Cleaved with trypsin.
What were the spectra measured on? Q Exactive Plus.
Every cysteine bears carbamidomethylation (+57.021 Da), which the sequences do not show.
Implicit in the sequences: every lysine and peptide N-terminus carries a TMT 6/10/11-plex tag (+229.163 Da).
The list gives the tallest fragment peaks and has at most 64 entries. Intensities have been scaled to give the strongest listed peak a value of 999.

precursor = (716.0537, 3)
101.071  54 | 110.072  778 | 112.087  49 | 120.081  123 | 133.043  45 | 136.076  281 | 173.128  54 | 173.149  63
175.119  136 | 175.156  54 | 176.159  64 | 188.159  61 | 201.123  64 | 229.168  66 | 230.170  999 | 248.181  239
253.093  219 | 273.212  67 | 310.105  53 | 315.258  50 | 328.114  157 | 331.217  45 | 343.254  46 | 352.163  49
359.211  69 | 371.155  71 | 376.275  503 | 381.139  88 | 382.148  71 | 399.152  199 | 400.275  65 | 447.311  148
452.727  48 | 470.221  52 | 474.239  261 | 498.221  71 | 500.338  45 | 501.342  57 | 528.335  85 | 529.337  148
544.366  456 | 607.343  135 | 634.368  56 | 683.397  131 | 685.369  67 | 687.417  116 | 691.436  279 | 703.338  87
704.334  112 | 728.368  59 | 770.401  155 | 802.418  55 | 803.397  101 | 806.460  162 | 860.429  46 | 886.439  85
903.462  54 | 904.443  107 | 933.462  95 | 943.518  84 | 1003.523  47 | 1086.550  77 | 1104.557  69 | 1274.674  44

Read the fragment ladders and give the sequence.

Taking the precursor at m/z 716.0537 with its charge of 3+, we get a neutral mass of 2145.139 Da.

y series (read from the C-terminus; start 19.018, water plus a proton):
y1 376.275: +357.257 = K(+229.16)
y2 447.311: +71.036 = A
y3 544.366: +97.055 = P
y4 691.436: +147.070 = F
y5 806.460: +115.024 = D
y6 943.518: +137.058 = H
Between the last y ion and the whole peptide (MH+): 1202.63 = residues not identified by this step

Here is the b series, read from the N-terminus and starting from a proton (1.007):
b1 359.211: +358.204 = E with the terminal +229.16
b2 474.239: +115.028 = possibly D
b4 704.334: +230.095 = a gap (could be E + T, or M + V, in either order)
b5 803.397: +99.063 = V
b6 904.443: +101.046 = T
b7 1003.523: +99.080 = V
b8 1104.557: +101.034 = T

b 1104.557 plus y 943.518 differs from the neutral mass plus two protons by 99.08 = V

From these steps alone: E<115.028><230.095>VTVTVHDFPAK.

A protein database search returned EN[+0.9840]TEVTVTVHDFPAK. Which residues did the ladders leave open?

115.028 Da is N[+0.9840], whose residues add up to 115.027.
230.095 Da is TE, whose residues add up to 230.090.
Calculated mass 2145.136 Da; observed 2145.139 Da.

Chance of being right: 99%
What each peak is:
ion	m/z
y1	376.28
y2	447.31
y3	544.37
y4	691.44
y5	806.46
y6	943.52
b1	359.21
b2	474.24
b4	704.33
b5	803.40
b6	904.44
b7	1003.52
b8	1104.56
b11++	728.37
b6-H2O	886.44
b8-H2O	1086.55
a1	331.22
internal VT-CO	173.13
internal VT	201.12
internal HD	253.09
internal VHD	352.16
Imm-H	110.07
Imm-F	120.08
tag ion	230.17